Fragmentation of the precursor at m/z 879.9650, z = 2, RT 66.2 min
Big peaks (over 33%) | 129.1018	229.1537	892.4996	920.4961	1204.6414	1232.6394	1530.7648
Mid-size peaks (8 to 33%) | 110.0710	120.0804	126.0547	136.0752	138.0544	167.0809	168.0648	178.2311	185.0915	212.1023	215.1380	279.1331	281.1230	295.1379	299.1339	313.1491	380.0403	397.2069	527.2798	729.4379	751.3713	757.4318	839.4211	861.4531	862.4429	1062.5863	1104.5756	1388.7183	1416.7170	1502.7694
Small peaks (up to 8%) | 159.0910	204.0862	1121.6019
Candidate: WRSLTLYPSQPSNPL (prob. 0.90)
Elemental formula: C81H123N21O23 | Calculated monoisotopic mass: 1757.9101 Da | Backbone bonds with an ion: 6 of 14 | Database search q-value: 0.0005 | Residues whose order the peaks leave open: W1-L6, P8-S9, P11-S12, P14-L15
Explained peaks: {"136.0752": "immonium Y", "159.0910": "immonium W", "167.0809": "PS-H2O internal", "185.0915": "PS internal", "212.1023": "NP internal", "215.1380": "LT internal", "229.1537": "y_2", "281.1230": "PSN-H2O internal", "295.1379": "PSQ-H2O internal", "299.1339": "PSN internal", "313.1491": "PSQ internal", "527.2798": "y_5", "729.4379": "a_6", "757.4318": "b_6", "839.4211": "y_8", "892.4996": "a_7", "920.4961": "b_7", "1104.5756": "b_9", "1204.6414": "a_10", "1232.6394": "b_10", "1388.7183": "a_12", "1416.7170": "b_12", "1502.7694": "a_13", "1530.7648": "b_13"}

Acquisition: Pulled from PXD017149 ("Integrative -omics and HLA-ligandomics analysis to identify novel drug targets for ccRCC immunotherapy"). This sample is of Homo sapiens origin. Protease: none. Tandem mass spectra were obtained on LTQ Orbitrap by means of HCD fragmentation.